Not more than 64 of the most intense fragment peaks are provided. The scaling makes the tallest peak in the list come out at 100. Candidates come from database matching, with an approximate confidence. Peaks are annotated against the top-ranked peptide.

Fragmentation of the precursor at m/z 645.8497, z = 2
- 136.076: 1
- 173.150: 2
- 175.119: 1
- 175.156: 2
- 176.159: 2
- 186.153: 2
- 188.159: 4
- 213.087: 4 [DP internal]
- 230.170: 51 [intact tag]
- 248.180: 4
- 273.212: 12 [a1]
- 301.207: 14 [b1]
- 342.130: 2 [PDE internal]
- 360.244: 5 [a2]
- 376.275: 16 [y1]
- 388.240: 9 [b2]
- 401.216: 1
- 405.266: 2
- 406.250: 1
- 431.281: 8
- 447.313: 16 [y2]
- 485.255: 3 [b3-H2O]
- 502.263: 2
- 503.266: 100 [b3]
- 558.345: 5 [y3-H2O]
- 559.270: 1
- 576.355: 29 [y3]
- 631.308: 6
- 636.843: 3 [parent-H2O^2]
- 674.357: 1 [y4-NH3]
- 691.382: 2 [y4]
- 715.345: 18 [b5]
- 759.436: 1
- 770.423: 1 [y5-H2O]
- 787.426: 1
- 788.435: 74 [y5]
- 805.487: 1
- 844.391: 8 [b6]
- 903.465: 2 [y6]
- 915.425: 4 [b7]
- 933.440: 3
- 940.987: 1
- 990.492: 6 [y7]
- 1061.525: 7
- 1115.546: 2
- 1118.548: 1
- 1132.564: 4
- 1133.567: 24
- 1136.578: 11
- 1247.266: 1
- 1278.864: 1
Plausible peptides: {"[TMT6plex]-ASDPDEAK[TMT6plex]": "firm, 99%"}
Calculated monoisotopic mass: 1289.6869 Da
Error: -1.6 ppm
Cleavages seen: 7 of 7
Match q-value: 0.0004
Protein: Protein flightless-1 homolog (FLII, Q13045)
Taxon: Homo sapiens
Residues the ladder does not order: none

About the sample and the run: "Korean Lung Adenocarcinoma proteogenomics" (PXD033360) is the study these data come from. The material is from Homo sapiens. Experimental condition: material: lung tissue; clinical group: never-smoker lung adenocarcinoma without EGFR or ALK alteration; extract: tryptic peptides, high-pH reversed-phase fraction, global proteome; fraction: 11. The proteins had been digested by trypsin. Spectra from Q Exactive, fragmentation method HCD.